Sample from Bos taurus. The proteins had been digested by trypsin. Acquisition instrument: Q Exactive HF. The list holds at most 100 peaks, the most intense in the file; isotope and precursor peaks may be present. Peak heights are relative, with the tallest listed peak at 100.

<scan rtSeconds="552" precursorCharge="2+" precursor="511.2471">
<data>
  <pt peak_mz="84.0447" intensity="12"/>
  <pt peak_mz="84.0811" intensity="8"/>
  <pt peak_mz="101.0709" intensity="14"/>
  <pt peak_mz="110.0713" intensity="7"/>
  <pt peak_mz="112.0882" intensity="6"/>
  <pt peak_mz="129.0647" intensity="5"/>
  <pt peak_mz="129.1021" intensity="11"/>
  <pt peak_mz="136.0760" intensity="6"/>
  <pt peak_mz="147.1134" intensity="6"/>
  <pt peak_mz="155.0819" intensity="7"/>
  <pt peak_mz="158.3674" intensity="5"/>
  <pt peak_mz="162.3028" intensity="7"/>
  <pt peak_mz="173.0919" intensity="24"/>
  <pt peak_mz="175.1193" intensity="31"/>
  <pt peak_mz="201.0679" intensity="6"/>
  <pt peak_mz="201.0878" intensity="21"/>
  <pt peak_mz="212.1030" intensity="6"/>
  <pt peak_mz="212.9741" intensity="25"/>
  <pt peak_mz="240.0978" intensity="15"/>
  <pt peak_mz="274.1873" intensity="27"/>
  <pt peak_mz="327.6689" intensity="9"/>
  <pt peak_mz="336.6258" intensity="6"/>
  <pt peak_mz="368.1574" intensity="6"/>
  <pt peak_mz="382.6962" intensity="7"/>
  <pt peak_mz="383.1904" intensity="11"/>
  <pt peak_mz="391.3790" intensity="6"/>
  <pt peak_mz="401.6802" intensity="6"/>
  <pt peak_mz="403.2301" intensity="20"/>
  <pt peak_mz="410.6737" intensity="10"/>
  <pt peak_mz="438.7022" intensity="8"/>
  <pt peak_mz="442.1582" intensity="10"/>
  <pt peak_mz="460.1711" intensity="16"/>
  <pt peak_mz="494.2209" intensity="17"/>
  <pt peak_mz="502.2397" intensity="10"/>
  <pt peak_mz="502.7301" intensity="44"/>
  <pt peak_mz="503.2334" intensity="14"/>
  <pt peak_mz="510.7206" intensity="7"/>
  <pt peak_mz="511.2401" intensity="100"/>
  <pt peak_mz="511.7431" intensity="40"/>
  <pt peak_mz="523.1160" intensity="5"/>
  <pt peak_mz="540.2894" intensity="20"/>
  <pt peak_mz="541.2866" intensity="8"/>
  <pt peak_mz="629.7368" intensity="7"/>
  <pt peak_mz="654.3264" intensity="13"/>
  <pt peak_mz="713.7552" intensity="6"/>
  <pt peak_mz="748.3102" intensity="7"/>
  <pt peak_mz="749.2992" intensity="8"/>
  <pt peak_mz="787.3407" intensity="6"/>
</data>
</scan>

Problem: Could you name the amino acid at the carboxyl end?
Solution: Arginine, written R.

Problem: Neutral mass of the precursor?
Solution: 1020.480 Da, obtained as 2 × (m/z − 1.00728).

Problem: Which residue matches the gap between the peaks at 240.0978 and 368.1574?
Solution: The residue matching the gap of 128.0596 is glutamine (Q), residue mass 128.0586.

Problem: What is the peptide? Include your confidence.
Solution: (-17.03)-QQQNHEVR
Match probability: 0.90
Other possibilities: none found

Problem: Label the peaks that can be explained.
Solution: 175.1193 y_1; 274.1873 y_2; 403.2301 y_3; 540.2894 y_4; 654.3264 y_5; 327.6689 y_5 2+; 240.0978 b_2; 368.1574 b_3; 382.6962 y_6-H2O 2+; 383.1904 y_6-NH3 2+; 84.0447 a_1; 212.1030 a_2; 502.2397 parent-H2O 2+; 502.7301 parent-NH3 2+; 101.0709 Imm-Q; 110.0713 Imm-H; 112.0882 Imm-R-NH3; 503.2334 parent-NH3 2+ isotope

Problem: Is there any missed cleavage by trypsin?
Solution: No site was missed.

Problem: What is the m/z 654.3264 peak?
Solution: m/z 654.3264 is labelled y_5, which refers to the last 5 residues (NHEVR), charge 1+.

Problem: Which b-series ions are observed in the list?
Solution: b2 and b3.